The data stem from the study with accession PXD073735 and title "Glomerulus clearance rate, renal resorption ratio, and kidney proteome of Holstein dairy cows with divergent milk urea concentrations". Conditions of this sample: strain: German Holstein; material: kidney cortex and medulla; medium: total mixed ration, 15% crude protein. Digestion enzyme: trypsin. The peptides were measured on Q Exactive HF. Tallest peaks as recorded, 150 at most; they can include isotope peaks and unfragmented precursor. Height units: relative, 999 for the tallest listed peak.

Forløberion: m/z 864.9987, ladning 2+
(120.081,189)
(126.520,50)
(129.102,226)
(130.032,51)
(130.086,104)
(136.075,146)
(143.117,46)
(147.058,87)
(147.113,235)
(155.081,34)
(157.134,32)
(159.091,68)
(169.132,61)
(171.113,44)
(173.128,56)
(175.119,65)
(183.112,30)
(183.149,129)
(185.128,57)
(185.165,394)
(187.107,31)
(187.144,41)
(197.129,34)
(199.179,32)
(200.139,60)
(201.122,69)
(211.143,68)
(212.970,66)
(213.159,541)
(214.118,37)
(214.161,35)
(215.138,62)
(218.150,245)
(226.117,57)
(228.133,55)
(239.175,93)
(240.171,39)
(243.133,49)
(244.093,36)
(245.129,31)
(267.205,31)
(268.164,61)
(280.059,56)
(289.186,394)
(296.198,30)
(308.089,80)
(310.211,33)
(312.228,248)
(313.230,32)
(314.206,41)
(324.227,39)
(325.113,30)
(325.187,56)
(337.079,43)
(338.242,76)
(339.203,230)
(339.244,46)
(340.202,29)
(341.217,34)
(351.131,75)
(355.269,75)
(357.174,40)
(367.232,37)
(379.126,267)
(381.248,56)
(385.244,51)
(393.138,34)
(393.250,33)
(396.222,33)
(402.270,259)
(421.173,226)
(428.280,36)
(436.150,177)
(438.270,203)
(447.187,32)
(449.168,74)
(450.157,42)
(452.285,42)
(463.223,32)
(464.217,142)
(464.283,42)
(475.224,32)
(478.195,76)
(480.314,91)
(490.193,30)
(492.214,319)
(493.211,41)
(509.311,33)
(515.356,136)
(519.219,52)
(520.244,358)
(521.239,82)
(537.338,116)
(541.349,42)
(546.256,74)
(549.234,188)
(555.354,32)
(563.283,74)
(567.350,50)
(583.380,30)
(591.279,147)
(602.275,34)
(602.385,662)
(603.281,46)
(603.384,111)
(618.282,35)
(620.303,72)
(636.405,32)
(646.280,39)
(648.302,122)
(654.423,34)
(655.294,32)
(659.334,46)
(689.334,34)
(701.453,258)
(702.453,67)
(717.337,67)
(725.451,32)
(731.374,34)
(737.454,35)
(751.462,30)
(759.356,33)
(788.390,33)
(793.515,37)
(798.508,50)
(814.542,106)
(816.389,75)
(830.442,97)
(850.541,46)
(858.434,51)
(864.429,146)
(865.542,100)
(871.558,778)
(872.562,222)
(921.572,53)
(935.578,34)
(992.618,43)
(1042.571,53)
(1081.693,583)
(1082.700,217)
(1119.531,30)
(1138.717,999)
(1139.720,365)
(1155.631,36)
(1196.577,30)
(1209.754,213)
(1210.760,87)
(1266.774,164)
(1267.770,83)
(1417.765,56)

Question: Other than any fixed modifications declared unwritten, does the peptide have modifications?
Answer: Yes, it is modified: trioxidation on C4.

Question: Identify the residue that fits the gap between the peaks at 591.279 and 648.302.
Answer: The gap is 57.023, which matches glycine (G), residue mass 57.021.

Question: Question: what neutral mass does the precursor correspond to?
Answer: 1727.983 Da; that is (m/z − 1.00728) times 2.

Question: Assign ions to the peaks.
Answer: 147.113 is y1 +K, 218.150 is y2 +A, 289.186 is y3 +A, 402.270 is y4 +L, 515.356 is y5 +L, 602.385 is y6 +S, 701.453 is y7 +V, 814.542 is y8 +L, 871.558 is y9 +G, 1081.693 is y11 +PI, 541.349 is y11 2+, 1138.717 is y12 +G, 1209.754 is y13 +A, 1266.774 is y14 +G, 1417.765 is y15 +C[+47.9847], 213.159 is b2 +VL, 312.228 is b3 +V, 463.223 is b4 +C[+47.9847], 520.244 is b5 +G, 591.279 is b6 +A, 648.302 is b7 +G, 858.434 is b9 +PI, 129.102 is y1-H2O, 130.086 is y1-NH3, 200.139 is y2-H2O, 201.122 is y2-NH3, 385.244 is y4-NH3, 185.165 is a2, 563.283 is a6, 620.303 is a7, 830.442 is a9, 143.117 is int. IG-CO, 155.081 is int. GP, 157.134 is int. LA-CO, 171.113 is int. IG, 183.149 is int. PI-CO, 185.128 is int. LA, 187.107 is int. VS, 211.143 is int. PI, 226.117 is int. AGP, 268.164 is int. GPI, 280.059 is int. C[+47.9847]GA, 296.198 is int. SLL-H2O, 308.089 is int. VC[+47.9847]G, 314.206 is int. SLL, 325.187 is int. GPIG, 337.079 is int. C[+47.9847]GAG, 339.203 is int. AGPI, 379.126 is int. VC[+47.9847]GA, 381.248 is int. PIGL, 421.173 is int. LVC[+47.9847]G, 480.314 is int. PIGLV, 567.350 is int. PIGLVS, 214.161 is b2 13C, 313.230 is b3 13C, 603.384 is y6 13C, 702.453 is y7 13C, 872.562 is y9 13C, 1082.700 is y11 13C, 1139.720 is y12 13C, 1210.760 is y13 13C, 1267.770 is y14 13C

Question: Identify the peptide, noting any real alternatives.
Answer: VLVC[+47.9847]GAGPIGLVSLLAAK, probability 0.90

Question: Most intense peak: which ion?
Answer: m/z 1138.717 is assigned as y12, that is, the last 12 residues (GPIGLVSLLAAK), charge 1+.

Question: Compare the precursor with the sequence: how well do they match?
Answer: Referenced to the computed m/z of 865.0000, the error is -1.6 ppm.

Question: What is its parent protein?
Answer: Sorbitol dehydrogenase (SORD, Q58D31), residues 175 to 192.

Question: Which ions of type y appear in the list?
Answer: y1, y2, y3, y4, y5, y6, y7, y8, y9, y11, y12, y13, y14 and y15.